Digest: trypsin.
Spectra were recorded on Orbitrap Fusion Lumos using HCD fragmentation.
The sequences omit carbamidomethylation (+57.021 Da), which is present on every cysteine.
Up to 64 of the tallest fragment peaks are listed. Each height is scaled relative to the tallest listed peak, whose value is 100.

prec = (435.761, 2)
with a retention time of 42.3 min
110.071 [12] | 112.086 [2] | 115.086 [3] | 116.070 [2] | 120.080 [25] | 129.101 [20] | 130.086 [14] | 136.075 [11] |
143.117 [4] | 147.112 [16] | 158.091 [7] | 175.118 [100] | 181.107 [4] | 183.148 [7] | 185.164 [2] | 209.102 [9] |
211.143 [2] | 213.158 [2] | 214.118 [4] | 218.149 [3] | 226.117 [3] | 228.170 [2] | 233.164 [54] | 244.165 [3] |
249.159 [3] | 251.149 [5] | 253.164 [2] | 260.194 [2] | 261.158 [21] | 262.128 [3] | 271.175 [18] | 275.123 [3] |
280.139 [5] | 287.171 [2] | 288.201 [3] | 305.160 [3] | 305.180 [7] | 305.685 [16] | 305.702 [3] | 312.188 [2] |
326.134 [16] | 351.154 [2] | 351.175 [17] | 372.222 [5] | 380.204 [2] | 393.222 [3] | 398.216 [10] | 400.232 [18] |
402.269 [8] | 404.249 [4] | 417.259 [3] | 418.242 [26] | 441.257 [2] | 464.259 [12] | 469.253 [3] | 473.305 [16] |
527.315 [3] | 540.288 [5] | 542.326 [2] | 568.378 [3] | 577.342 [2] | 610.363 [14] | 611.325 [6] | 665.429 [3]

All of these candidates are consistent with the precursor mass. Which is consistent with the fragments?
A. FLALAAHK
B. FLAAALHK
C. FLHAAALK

C, that is, FLHAAALK. Count of matched b and y ions: 4 for A, 4 for B and 11 for C.

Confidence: very strong
Labelled peaks: 110.07 is imm. H, 120.08 is imm. F, 129.10 is y1-H2O, 130.09 is y1-NH3, 147.11 is y1, 214.12 is int. AAA, 233.16 is a2, 260.19 is y2, 261.16 is b2, 280.14 is int. HAA, 305.69 is y6(2+), 351.18 is int. HAAA, 380.20 is b3-H2O, 393.22 is int. LHAA, 398.22 is b3, 402.27 is y4, 441.26 is a4, 469.25 is b4, 473.31 is y5, 540.29 is b5, 610.36 is y6, 611.33 is b6